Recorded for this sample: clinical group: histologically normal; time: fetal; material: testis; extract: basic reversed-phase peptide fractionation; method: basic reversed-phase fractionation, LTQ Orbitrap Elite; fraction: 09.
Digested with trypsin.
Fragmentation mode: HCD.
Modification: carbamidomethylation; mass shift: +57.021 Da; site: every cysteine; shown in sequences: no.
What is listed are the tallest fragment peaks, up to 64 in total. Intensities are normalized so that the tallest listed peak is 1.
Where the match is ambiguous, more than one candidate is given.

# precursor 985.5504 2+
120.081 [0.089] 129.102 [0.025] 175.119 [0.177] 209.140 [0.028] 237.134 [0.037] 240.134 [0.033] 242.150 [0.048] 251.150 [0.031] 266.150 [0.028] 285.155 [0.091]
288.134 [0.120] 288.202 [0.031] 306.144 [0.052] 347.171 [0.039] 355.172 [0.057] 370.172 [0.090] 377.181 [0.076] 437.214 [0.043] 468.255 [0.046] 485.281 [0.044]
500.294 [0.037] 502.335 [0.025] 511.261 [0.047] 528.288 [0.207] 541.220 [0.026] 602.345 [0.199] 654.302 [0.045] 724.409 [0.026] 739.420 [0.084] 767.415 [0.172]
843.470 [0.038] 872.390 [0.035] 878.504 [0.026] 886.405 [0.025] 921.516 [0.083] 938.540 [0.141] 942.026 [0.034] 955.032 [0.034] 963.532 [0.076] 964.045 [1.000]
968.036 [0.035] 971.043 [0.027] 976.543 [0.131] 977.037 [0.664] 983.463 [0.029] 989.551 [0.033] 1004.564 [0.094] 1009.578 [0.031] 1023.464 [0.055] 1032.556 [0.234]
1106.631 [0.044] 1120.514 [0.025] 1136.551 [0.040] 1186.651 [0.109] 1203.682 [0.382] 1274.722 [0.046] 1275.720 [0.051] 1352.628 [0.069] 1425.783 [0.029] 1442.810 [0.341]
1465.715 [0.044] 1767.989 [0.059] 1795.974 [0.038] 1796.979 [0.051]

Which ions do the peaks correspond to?
a1+ = 129.102 | y1+ = 175.119 | PAA internal = 240.134 | QL internal = 242.150 | APP internal = 266.150 | b2+ = 285.155 | y2+ = 288.202 | PGPGQ internal = 437.214 | a4+ = 500.294 | y4+ = 502.335 | b4-NH3+ = 511.261 | b4+ = 528.288 | y12++ = 602.345 | a7+ = 739.420 | b7+ = 767.415 | y17++ = 843.470 | y9-NH3+ = 921.516 | y9+ = 938.540 | parent-H2O++ = 976.543 | parent-NH3++ = 977.037 | a10+ = 1004.564 | y10+ = 1009.578 | b10+ = 1032.556 | y11+ = 1106.631 | y12+ = 1203.682 | y13+ = 1274.722 | y13+ isotope = 1275.720 | y15-NH3+ = 1425.783 | y15+ = 1442.810 | a18+ = 1767.989 | b18+ = 1795.974 | y18-NH3+ = 1796.979

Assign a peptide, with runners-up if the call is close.
[+43.0058]-LQSRPAAPPAPGPGQLTLR (0.99)
Another precursor seems to contribute: GTFAQLSELHCDKLHVD, charge 2, m/z 985.48; its peaks: b3+ = 306.144 | y3+ = 370.172 | b4+ = 377.181 | y7+ = 886.405 | y8+ = 1023.464 | y9+ = 1136.551 | y11+ = 1352.628 | y12+ = 1465.715